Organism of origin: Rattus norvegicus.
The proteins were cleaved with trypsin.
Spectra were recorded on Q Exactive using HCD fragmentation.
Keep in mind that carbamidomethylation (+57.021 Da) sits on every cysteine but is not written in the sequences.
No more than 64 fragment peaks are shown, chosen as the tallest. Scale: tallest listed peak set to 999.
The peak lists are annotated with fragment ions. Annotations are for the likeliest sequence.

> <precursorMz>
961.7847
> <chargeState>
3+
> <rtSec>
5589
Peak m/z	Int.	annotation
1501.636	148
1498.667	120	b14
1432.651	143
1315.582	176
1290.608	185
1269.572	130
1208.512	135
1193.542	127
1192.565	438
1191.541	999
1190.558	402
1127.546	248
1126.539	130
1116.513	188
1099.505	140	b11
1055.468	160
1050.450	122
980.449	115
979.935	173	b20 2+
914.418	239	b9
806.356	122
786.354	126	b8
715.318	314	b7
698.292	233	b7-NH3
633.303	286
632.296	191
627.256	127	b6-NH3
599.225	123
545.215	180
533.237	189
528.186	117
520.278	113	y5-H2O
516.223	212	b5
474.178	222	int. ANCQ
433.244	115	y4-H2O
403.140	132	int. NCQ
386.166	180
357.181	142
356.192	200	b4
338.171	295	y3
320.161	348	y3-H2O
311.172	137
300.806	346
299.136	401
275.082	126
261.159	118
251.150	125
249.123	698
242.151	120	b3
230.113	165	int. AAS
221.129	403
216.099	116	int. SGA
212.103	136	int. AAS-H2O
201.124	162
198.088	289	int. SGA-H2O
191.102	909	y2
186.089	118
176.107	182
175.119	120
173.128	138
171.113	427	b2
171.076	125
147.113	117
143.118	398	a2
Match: AVANCQAAQGQYVHTGSSGAASTQSLFTA, fairly high
PTMs: only the fixed ones
Calculated mass: 2882.3253 Da
Precursor error: +2.4 ppm
Backbone bonds with an ion: 12 of 28
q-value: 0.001
From protein: Fructose-bisphosphate aldolase B (Aldob, P00884)
Location: 332-360
Taxon: Rattus norvegicus
Cleavage: one end was not made by the enzyme
Order not shown by the fragments: A1-V2, Q6-A7, G10-Q11, Y12-H14, T15-A20, A21-L26, T28-A29